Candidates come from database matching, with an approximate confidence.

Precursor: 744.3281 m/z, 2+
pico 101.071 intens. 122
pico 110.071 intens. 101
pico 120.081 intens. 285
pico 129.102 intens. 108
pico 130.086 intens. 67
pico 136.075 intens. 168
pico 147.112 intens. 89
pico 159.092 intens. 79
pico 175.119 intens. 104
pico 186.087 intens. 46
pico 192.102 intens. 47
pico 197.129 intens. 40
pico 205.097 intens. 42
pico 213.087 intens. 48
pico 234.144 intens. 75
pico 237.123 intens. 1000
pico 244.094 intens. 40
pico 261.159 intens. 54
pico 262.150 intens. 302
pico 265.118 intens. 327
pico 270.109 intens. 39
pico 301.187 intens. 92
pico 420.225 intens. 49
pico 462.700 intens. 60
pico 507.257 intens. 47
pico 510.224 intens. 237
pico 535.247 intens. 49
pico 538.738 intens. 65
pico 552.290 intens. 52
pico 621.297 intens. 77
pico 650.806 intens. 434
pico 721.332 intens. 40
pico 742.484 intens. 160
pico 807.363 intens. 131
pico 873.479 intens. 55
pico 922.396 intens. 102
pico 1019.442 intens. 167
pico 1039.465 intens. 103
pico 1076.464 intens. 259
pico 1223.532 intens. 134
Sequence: TYFGPDGENSWSK (99%)
Modifications: none
Precursor error: +3.5 ppm
Intensity explained: 66%
Annotated peaks: imm F at 120.08 | y1-H2O at 129.10 | y1-NH3 at 130.09 | imm Y at 136.08 | y1 at 147.11 | imm W at 159.09 | int(FG) at 205.10 | int(PD) at 213.09 | y2 at 234.14 | a2 at 237.12 | int(EN) at 244.09 | b2 at 265.12 | int(GPD) at 270.11 | y3 at 420.23 | y4 at 507.26 | y9++ at 510.22 | y10++ at 538.74 | y5 at 621.30 | y7 at 807.36 | y8 at 922.40 | y9 at 1019.44 | y10 at 1076.46 | y11 at 1223.53

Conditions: The sample was obtained from Homo sapiens. Conditions of this sample: run type: fraction series; strain: MHCC97H; material: cells; health: hepatocellular carcinoma; method: Q Exactive, data-dependent LC-MS/MS. The fragmentation method was HCD.